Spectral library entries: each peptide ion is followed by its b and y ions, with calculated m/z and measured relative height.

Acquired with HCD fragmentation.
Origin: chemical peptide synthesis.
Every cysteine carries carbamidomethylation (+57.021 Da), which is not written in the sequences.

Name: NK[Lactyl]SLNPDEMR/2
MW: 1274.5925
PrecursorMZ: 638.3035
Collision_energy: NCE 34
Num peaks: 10
175.1190 27 y1
306.1594 13 y2
315.1663 47 b2
402.1983 10 b3
435.2020 16 y3
550.2289 4 y4
647.2817 50 y5
761.3246 31 y6
874.4088 28 y7
961.4407 100 y8

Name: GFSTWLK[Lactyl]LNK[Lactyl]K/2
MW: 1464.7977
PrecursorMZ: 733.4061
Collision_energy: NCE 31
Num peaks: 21
147.1128 30 y1
205.0972 64 b2
292.1292 15 b3
347.2289 45 y2
387.7396 1 y5^2+
393.1768 13 b4
461.2718 64 y3
537.3213 9 y7^2+
574.3559 78 y4
579.2562 5 b5
587.8452 1 y8^2+
631.3611 3 y9^2+
692.3402 1 b6
774.4720 100 y5
887.5560 81 y6
892.4564 1 b7
1005.5404 2 b8
1073.6354 45 y7
1119.5834 1 b9
1174.6830 10 y8
1261.7151 11 y9

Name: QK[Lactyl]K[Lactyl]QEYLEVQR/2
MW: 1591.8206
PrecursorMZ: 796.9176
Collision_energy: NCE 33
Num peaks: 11
175.1190 40 y1
303.1775 19 y2
329.1819 48 b2
402.2459 30 y3
529.2980 16 b3
531.2885 30 y4
644.3726 35 y5
807.4359 55 y6
936.4785 60 y7
1064.5371 93 y8
1264.6532 100 y9

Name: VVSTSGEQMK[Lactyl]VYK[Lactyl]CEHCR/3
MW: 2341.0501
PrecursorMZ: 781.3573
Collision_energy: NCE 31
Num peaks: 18
175.1190 38 y1
199.1441 100 b2
236.6079 1 y3^2+
286.1761 12 b3
472.2085 4 y3
531.2773 1 b6
660.3199 1 b7
788.3785 2 b8
906.3973 1 y12^2+
934.9080 1 y13^2+
961.3978 2 y6
978.4241 7 y14^2+
1072.4639 1 y16^2+
1119.5350 1 b10
1121.9982 4 y17^2+
1218.6035 1 b11
1870.8561 1 b15
2056.8884 1 y15

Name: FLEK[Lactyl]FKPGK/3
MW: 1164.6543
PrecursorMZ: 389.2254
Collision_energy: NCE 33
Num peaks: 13
147.1128 17 y1
151.0972 1 y3^2+
204.1343 22 y2
261.1598 5 b2
301.1870 100 y3
388.7369 9 y6^2+
390.2024 1 b3
429.2820 18 y4
453.2582 2 y7^2+
509.8002 2 y8^2+
576.3504 19 y5
776.4665 14 y6
905.5091 6 y7

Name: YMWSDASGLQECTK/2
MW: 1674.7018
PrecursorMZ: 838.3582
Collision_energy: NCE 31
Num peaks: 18
147.1128 23 y1
248.1605 5 y2
295.1111 15 b2
408.1911 10 y3
481.1904 4 b3
537.2337 9 y4
568.2224 2 b4
665.2923 17 y5
683.2494 2 b5
691.3063 100 y12^2+
778.3763 23 y6
835.3978 14 y7
922.4299 40 y8
993.4670 9 y9
1108.4939 11 y10
1139.4827 1 b10
1195.5260 31 y11
1381.6052 10 y12